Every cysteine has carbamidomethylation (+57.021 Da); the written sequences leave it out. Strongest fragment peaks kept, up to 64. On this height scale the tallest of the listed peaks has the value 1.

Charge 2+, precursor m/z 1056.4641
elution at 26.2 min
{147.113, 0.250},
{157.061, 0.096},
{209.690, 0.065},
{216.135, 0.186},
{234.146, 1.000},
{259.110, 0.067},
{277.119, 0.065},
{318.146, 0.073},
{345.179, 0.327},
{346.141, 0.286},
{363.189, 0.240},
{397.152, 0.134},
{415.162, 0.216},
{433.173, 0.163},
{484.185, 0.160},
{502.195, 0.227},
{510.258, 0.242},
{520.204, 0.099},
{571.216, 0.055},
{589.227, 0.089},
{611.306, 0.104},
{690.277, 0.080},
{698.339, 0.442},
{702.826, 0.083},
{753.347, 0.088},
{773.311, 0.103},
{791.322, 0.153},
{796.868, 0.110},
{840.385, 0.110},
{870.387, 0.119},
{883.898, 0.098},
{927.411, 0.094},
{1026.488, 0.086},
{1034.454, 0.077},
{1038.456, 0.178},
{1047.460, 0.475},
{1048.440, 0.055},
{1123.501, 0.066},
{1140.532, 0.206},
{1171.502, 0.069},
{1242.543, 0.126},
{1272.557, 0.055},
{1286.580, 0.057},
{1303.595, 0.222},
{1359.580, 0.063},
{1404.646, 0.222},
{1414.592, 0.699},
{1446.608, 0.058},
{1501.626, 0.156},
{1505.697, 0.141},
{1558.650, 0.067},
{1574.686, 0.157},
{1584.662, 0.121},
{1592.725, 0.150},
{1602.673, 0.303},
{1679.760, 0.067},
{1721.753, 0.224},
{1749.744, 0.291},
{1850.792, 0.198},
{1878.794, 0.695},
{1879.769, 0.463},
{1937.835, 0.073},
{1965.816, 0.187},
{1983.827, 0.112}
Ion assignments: 147.113 y1+ +K | 234.146 y2+ +S | 363.189 y3+ +E | 510.258 y4+ +F | 611.306 y5+ +T | 698.339 y6+ +S | 870.387 y8+ +GD | 1026.488 y9+ +R | 1140.532 y10+ +N | 1303.595 y11+ +Y | 1404.646 y12+ +T | 702.826 y12++ | 1505.697 y13+ +T | 753.347 y13++ | 1592.725 y14+ +S | 796.868 y14++ | 1679.760 y15+ +S | 840.385 y15++ | 883.898 y16++ +S | 927.411 y17++ +S | 259.110 b2+ +[Gln->pyro-Glu]-QF | 346.141 b3+ +S | 433.173 b4+ +S | 520.204 b5+ +S | 1242.543 b11+ | 1414.592 b13+ +GD | 1501.626 b14+ +S | 1602.673 b15+ +T | 1749.744 b16+ +F | 1878.794 b17+ +E | 1965.816 b18+ +S | 216.135 y2-H2O+ | 345.179 y3-H2O+ | 1123.501 y10-NH3+ | 1286.580 y11-NH3+ | 415.162 b4-H2O+ | 502.195 b5-H2O+ | 589.227 b6-H2O+ | 690.277 b7-H2O+ | 791.322 b8-H2O+ | 1584.662 b15-H2O+ | 318.146 a3+ | 1574.686 a15+ | 1721.753 a16+ | 1850.792 a17+ | 1937.835 a18+ | 1047.460 precursor-H2O++ | 277.119 int. FE
Candidate: [Gln->pyro-Glu]-QFSSSSTTYNRGDSTFESK - 99%
Molecular formula: C89H130N24O36; Precursor mass error: +2.7 ppm; Matched intensity: 85%; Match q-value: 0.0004; Observed mass: 2110.914 Da; Order not shown by the fragments: Q1-F2, G12-D13

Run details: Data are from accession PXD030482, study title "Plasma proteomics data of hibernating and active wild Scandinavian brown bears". This sample is of Ursus arctos arctos origin. enzyme=trypsin. Fragmentation by HCD; spectra measured on Q Exactive HF.